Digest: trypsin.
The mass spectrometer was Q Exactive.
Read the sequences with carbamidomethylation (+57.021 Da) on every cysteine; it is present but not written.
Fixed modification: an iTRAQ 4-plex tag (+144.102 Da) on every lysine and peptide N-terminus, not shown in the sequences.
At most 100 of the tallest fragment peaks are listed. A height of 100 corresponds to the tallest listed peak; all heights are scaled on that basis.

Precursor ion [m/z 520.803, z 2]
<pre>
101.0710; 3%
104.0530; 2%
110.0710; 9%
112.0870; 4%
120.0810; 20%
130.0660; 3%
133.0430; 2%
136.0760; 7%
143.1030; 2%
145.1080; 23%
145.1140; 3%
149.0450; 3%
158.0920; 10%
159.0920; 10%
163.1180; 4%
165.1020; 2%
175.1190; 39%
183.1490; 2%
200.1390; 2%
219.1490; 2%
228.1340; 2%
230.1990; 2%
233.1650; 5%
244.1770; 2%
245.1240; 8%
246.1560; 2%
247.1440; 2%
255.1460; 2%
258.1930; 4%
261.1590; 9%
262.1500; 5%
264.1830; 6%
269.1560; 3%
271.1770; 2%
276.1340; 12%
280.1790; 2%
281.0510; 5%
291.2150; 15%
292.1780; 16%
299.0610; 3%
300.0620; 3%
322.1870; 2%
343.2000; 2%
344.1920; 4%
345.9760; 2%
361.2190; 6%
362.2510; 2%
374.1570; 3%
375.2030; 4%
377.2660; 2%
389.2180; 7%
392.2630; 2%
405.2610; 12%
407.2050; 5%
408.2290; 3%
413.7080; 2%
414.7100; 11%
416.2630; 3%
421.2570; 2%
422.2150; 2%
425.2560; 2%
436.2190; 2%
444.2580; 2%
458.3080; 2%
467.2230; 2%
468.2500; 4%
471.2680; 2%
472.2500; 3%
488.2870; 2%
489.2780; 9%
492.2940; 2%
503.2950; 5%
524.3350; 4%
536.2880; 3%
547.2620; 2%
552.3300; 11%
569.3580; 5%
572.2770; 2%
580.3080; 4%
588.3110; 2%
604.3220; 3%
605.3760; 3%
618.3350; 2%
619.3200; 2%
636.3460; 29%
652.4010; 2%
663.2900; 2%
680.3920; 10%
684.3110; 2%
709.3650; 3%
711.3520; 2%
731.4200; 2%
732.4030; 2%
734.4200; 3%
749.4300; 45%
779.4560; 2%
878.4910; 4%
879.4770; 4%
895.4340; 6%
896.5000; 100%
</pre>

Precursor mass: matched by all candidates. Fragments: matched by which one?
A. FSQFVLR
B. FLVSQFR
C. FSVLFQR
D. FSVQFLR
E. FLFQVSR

Option E. Matched b and y ions per candidate: 3 for A, 6 for B, 3 for C, 3 for D and 11 for E.

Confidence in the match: almost certain
Labelled peaks: 749.4300 y(6); 175.1190 y(1); 636.3460 y(5); 145.1080 cleaved tag; 120.0810 F immonium; 292.1780 b(1); 405.2610 b(2); 552.3300 b(3); 680.3920 b(4); 158.0920 y(1)-NH3; 489.2780 y(4); 245.1240 y(2)-NH3; 389.2180 internal-LFQ; 264.1830 a(1); 361.2190 y(3); 262.1500 y(2); 524.3350 a(3); 344.1920 y(3)-NH3; 375.2030 internal-FQV; 112.0870 R-NH3 immonium; 472.2500 y(4)-NH3; 101.0710 Q immonium; 619.3200 y(5)-NH3; 471.2680 y(4)-H2O; 732.4030 y(6)-NH3; 731.4200 y(6)-H2O; 618.3350 y(5)-H2O; 488.2870 internal-LFQV; 377.2660 a(2); 779.4560 b(5)